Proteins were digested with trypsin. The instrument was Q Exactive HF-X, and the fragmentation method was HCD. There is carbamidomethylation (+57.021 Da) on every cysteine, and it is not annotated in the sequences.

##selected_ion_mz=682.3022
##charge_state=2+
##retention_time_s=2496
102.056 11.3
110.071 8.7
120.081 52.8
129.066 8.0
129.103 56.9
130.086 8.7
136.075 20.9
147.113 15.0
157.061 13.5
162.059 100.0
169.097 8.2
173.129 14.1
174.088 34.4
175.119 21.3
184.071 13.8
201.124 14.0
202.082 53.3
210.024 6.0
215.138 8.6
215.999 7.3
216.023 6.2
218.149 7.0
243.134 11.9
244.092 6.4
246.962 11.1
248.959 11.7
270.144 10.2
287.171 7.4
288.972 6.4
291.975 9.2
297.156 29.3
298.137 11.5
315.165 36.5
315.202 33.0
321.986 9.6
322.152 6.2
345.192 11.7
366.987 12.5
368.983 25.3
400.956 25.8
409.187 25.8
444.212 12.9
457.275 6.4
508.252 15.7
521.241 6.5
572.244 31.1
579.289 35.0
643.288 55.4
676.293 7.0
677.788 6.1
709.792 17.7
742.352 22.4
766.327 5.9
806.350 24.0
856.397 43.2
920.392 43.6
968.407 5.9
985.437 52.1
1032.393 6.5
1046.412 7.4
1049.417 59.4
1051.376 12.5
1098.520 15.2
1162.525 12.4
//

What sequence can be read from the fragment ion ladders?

Given a precursor m/z of 682.3022 and a charge of 2+, the neutral mass equals 1362.590 Da.

With water plus a proton (19.018) as the starting point, the y ladder from the C-terminus reads:
y1 175.119: +156.101 = R
y2 322.152: +147.033 = M(+15.99)
y3 409.187: +87.035 = S
y4 572.244: +163.057 = Y
y5 643.288: +71.044 = A
y6 806.350: +163.062 = Y
y7 920.392: +114.042 = N
y8 1049.417: +129.025 = E
Whole peptide (MH+) minus the last y ion: 314.18 = a gap that fits K + W (order open)

With a proton (1.007) as the starting point, the b ladder from the N-terminus reads:
b2 202.082: +201.075 = a gap that fits N + S (order open)
b3 315.165: +113.083 = L/I
b4 444.212: +129.047 = E

What the steps support is (201.075 Da)LENYAYSM(ox)R; they leave the rest open. Each L may be isoleucine.

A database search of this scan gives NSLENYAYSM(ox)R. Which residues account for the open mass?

201.075 Da is NS, whose residues add up to 201.075.
The peptide's calculated mass is 1362.587 Da.

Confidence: very strong
Labelled peaks: imm. E 102.056, imm. Y 136.075, a2 174.088, y1 175.119, b2-H2O 184.071, b2 202.082, a3 287.171, b3-H2O 297.156, b3-NH3 298.137, b3 315.165, y2 322.152, y3 409.187, b4 444.212, y4-CH4SO 508.252, y4 572.244, y5-CH4SO 579.289, y5 643.288, y6-CH4SO 742.352, y6 806.350, y7-CH4SO 856.397, y7 920.392, y8-CH4SO 985.437, y8-NH3 1032.393, y8 1049.417, y9-CH4SO 1098.520, y9 1162.525